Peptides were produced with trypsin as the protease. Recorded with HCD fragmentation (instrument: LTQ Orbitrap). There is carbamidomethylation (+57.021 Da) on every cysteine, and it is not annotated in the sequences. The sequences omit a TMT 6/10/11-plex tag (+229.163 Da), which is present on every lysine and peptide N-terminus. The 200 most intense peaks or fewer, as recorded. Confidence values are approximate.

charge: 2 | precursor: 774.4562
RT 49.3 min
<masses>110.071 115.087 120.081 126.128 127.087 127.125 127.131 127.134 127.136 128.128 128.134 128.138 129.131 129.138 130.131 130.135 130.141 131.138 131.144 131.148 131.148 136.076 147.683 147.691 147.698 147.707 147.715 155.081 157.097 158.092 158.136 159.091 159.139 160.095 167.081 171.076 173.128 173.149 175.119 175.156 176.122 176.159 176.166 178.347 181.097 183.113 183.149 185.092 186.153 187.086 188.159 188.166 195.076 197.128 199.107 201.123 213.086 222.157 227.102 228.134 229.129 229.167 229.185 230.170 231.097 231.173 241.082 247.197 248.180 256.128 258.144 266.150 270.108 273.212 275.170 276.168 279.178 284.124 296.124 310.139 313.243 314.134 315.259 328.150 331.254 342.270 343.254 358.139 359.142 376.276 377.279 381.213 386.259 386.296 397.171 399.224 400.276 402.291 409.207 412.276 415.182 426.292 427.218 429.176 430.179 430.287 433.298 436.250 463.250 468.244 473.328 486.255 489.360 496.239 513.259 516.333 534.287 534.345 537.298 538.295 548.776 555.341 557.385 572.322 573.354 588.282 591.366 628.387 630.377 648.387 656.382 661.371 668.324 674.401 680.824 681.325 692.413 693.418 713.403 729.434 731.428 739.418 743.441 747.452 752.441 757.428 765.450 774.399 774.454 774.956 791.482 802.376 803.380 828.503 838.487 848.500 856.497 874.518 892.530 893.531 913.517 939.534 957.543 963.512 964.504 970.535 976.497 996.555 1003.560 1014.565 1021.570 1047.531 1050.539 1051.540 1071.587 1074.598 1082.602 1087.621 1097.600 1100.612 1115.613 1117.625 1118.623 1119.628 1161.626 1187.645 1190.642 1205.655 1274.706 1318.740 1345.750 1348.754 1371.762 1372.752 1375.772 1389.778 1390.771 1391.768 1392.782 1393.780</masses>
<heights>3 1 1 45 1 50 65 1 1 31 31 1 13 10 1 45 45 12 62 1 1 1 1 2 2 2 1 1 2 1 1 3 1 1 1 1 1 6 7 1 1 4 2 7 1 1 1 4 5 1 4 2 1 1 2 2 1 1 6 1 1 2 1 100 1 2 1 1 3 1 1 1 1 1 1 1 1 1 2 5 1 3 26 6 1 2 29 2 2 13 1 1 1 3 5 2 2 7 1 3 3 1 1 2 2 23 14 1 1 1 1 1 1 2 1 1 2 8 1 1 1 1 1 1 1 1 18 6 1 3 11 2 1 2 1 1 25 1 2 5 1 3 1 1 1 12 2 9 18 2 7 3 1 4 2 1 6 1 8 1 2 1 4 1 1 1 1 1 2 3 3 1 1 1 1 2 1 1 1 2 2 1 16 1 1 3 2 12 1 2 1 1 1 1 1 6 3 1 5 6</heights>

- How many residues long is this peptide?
  The peptide has 11 residues.

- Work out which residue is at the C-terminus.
  Lysine, i.e. K.

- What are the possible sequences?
  ISPETVTGTGK
Conf.: 0.99

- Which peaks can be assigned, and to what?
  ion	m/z
reporter ion	126.128
reporter ion	127.125
reporter ion	127.131
reporter ion	127.134
reporter ion	127.136
reporter ion	128.128
reporter ion	128.134
reporter ion	128.138
reporter ion	129.131
reporter ion	129.138
reporter ion	130.131
reporter ion	130.135
reporter ion	130.141
reporter ion	131.138
reporter ion	131.144
reporter ion	131.148
reporter ion	131.148
internal-SP-CO	157.097
internal-SP-H2O	167.081
internal-TV-CO	173.128
internal-TV-H2O	183.113
internal-SP	185.092
internal-PE-CO	199.107
internal-TV	201.123
internal-ET-H2O	213.086
internal-PE	227.102
cleaved tag	230.170
internal-ET	231.097
cleaved tag isotope	231.173
internal-VTG	258.144
internal-SPE-H2O	296.124
internal-PET-H2O	310.139
internal-SPE	314.134
a1+	315.259
internal-PET	328.150
b1+	343.254
y1+	376.276
y1+ isotope	377.279
a2+	402.291
b2-H2O+	412.276
internal-SPET	415.182
internal-PETV	427.218
b2+	430.287
y2+	433.298
y3-H2O+	516.333
y3+	534.345
y4-H2O+	573.354
y4+	591.366
a4+	628.387
b4+	656.382
y5-H2O+	674.401
y5+	692.413
y5+ isotope	693.418
a5+	729.434
b5-H2O+	739.418
b5+	757.428
p-H2O++	765.450
p++	774.454
p++ isotope	774.956
y6+	791.482
a6+	828.503
b6-H2O+	838.487
b6+	856.497
y7-H2O+	874.518
y7+	892.530
y7+ isotope	893.531
b7-H2O+	939.534
b7+	957.543
b8-H2O+	996.555
y8-H2O+	1003.560
b8+	1014.565
y8+	1021.570
a9+	1087.621
b9-H2O+	1097.600
y9-H2O+	1100.612
b9+	1115.613
y9+	1118.623
y9+ isotope	1119.628
y10-H2O+	1187.645
y10+	1205.655

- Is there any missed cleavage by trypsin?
  Count: 0.